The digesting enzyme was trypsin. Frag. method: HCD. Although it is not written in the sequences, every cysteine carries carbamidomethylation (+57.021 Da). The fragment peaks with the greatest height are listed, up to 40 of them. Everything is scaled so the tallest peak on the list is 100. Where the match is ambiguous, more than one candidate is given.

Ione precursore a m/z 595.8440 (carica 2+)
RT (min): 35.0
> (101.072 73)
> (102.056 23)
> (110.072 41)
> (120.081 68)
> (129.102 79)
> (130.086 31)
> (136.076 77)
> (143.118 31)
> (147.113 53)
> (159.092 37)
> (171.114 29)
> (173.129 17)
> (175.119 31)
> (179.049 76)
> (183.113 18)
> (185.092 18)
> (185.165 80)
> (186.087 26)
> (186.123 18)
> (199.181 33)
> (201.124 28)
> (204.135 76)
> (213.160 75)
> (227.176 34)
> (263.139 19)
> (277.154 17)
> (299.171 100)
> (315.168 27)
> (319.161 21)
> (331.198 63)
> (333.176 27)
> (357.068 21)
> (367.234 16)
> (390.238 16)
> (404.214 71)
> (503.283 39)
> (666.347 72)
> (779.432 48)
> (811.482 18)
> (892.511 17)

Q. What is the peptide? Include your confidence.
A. IGQLIYVAEGK
Chance of being right: 99%
Lower-ranked matches: n/a

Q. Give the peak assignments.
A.
| m/z | ion |
|---|---|
| 147.113 | y1 |
| 204.135 | y2 |
| 333.176 | y3 |
| 404.214 | y4 |
| 503.283 | y5 |
| 666.347 | y6 |
| 779.432 | y7 |
| 892.511 | y8 |
| 171.114 | b2 |
| 299.171 | b3 |
| 129.102 | y1-18 |
| 130.086 | y1-17 |
| 186.123 | y2-18 |
| 315.168 | y3-18 |
| 143.118 | a2 |
| 186.087 | internal GQ |
| 199.181 | internal LI-28 |
| 227.176 | internal LI |
| 263.139 | internal YV |
| 277.154 | internal IY |
| 390.238 | internal LIY |
| 101.072 | Imm-Q |
| 102.056 | Imm-E |
| 136.076 | Imm-Y |